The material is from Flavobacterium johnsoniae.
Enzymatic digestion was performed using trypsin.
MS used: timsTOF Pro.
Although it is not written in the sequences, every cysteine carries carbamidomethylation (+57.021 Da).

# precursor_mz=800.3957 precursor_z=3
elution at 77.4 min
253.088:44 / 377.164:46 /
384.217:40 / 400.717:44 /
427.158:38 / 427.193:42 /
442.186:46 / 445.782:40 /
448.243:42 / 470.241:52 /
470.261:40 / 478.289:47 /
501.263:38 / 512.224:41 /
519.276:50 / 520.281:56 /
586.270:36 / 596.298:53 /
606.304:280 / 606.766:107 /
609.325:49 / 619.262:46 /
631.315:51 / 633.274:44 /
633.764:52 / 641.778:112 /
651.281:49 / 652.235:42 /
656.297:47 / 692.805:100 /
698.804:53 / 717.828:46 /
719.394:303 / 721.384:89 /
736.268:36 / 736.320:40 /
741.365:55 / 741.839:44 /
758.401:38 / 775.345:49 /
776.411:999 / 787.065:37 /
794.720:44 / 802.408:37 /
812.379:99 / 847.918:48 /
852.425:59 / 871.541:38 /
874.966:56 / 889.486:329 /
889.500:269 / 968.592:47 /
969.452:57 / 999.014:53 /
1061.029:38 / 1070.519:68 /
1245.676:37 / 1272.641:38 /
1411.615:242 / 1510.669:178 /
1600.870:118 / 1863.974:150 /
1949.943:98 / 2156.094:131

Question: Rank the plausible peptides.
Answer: DQYEDFKDLGAEVIGISADSVK (prob. 99%)

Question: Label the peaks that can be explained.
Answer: y4 at 448.243 | y5 at 519.276 | y6 at 606.304 | y7 at 719.394 | y8 at 776.411 | y9 at 889.500 | y13 at 1245.676 | y17^2 at 874.966 | y18 at 1863.974 | y20 at 2156.094 | b11^2 at 641.778 | b12 at 1411.615 | b13 at 1510.669 | b14^2 at 812.379 | y5-18 at 501.263 | y8-18 at 758.401 | b11-17^2 at 633.274 | precursor-17^3 at 794.720

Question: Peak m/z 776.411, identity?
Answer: The ion observed at m/z 776.411 is y8. It represents the last 8 residues (GISADSVK), charge 1+.